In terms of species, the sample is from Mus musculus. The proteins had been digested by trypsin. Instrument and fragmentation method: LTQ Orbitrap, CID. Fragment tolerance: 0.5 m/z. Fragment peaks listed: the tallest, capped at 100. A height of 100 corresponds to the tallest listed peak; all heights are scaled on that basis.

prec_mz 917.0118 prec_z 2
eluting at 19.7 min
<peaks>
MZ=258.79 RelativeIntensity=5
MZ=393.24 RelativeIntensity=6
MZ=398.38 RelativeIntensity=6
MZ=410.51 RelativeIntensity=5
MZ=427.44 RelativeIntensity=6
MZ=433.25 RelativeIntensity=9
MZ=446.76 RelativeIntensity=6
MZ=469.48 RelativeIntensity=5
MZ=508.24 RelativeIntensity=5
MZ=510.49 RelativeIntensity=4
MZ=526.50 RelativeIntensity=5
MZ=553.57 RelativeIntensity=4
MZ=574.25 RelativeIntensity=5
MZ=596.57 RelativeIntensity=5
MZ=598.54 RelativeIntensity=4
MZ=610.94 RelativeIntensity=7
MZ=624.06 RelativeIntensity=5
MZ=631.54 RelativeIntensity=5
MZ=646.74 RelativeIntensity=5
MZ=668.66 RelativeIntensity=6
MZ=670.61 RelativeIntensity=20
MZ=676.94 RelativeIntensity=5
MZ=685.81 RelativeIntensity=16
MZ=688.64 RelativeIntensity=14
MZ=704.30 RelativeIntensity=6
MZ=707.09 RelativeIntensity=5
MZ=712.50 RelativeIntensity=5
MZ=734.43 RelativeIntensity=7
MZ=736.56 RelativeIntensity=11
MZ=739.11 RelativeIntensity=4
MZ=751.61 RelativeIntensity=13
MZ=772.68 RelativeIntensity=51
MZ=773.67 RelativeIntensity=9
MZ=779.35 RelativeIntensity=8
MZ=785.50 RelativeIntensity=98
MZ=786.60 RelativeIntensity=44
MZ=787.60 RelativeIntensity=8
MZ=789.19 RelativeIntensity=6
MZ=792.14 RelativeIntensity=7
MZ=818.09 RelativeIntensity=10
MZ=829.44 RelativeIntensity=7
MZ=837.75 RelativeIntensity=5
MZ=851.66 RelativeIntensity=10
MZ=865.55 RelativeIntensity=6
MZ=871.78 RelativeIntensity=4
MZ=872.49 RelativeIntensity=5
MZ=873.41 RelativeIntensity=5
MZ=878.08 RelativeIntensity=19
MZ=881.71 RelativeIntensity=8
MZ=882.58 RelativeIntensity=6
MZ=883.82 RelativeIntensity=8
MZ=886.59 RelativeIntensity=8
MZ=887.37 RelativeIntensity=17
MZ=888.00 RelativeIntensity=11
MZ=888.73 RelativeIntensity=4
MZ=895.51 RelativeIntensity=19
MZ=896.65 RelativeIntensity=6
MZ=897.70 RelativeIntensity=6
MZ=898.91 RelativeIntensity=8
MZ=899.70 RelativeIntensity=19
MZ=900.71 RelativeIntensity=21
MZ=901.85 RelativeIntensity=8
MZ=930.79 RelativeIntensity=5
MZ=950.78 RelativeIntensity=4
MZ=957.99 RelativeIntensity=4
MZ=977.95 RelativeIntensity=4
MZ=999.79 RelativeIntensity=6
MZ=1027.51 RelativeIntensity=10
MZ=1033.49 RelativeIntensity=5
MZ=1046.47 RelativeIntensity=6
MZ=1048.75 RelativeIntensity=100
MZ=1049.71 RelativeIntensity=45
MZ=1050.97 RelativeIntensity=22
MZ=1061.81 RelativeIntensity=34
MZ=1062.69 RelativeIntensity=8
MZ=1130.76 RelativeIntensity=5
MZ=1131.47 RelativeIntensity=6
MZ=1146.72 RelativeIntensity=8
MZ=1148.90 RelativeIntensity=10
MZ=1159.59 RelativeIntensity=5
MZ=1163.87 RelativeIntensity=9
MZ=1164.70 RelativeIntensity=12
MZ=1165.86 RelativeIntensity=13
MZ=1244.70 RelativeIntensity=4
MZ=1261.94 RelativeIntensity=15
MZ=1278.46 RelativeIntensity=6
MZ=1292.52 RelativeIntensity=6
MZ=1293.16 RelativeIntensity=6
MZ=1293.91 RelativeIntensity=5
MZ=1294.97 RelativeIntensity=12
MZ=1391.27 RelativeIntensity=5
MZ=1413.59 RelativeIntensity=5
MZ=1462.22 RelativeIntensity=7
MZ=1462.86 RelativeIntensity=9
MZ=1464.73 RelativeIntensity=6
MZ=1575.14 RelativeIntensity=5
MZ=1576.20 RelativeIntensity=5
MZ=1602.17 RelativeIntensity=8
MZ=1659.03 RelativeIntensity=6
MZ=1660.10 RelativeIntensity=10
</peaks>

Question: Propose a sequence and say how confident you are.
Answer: TRLGLEDFESLKVIGR
Conf.: 99%

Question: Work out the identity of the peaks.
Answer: 410.51 b4-H2O, 427.44 y4-NH3, 668.66 y6-NH3, 670.61 b6, 685.81 y6, 772.68 y7, 773.67 y7 isotope, 785.50 b7, 786.60 b7 isotope, 883.82 y8-H2O, 1048.75 y9, 1049.71 y9 isotope, 1061.81 b9, 1062.69 b9 isotope, 1130.76 b10-H2O, 1146.72 y10-NH3, 1148.90 b10, 1163.87 y10, 1261.94 b11, 1462.86 y13, 1602.17 b14, 1659.03 b15

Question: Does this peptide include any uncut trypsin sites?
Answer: Yes: after R2 and K12 (2 in all).

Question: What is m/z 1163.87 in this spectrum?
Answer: Assignment for m/z 1163.87: y10, i.e. the last 10 residues (DFESLKVIGR), charge 1+.

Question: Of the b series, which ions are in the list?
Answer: b6, b7, b9, b10, b11, b14 and b15.